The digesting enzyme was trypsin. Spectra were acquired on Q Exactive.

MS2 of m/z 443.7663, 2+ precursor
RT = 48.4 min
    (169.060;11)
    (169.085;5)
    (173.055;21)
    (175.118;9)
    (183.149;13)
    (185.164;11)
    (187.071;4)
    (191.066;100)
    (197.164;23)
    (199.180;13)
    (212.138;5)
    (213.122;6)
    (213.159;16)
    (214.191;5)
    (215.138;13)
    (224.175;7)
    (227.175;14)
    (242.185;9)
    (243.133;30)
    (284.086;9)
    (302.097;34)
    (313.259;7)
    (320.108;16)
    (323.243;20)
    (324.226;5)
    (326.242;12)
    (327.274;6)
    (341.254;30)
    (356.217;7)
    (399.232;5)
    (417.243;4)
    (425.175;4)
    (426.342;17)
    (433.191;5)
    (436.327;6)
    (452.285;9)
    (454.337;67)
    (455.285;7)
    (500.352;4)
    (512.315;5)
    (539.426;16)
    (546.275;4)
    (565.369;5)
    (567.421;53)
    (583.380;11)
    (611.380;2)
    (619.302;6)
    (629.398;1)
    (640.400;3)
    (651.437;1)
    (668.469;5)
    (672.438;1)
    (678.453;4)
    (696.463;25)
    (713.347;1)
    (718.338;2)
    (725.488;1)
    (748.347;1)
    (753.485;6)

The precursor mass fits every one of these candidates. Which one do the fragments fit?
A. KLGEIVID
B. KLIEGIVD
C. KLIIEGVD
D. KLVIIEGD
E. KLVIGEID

D = KLVIIEGD. The b and y ion matches total 3 for A, 2 for B, 2 for C, 10 for D and 7 for E.

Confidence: 99%
Annotation:
191.066,y_2
454.337,b_4
567.421,b_5
302.097,y_3-H2O
243.133,internal IE
341.254,b_3
696.463,b_6
173.055,y_2-H2O
323.243,b_3-H2O
426.342,a_4
539.426,a_5
213.159,internal LV
320.108,y_3
227.175,internal II
215.138,internal IE-CO
199.180,internal II-CO
326.242,internal LVI
169.060,internal EG-H2O
185.164,internal LV-CO
242.185,b_2
455.285,internal VIIE
356.217,internal IIE
313.259,a_3
224.175,b_2-H2O
753.485,b_7
436.327,b_4-H2O
668.469,a_6
324.226,b_3-NH3
214.191,a_2
433.191,y_4
187.071,internal EG
546.275,y_5
678.453,b_6-H2O
725.488,a_7